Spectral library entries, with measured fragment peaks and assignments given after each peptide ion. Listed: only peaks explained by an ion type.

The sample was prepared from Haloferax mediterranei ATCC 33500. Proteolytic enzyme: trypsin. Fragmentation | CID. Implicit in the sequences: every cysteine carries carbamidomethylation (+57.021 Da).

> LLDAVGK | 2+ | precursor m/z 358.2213
72.080:5 (immonium V)
86.096:100 (immonium L/I)
199.179:14 (a2)
204.133:13 (y2)
374.237:7 (y4)
489.264:21 (y5)
602.348:4 (y6)
ID confidence: firm

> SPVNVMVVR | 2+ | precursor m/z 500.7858
70.064:30 (immonium P)
72.080:77 (immonium V)
157.098:63 (a2)
175.119:30 (y1)
185.091:100 (b2)
197.129:67 (int. PV)
284.156:29 (b3)
373.255:23 (y3)
398.202:56 (b4)
457.274:50 (y8++)
492.266:34 (prec-NH3++)
497.269:15 (b5)
504.300:65 (y4)
603.373:18 (y5)
717.409:90 (y6)
816.477:28 (y7)
ID confidence: firm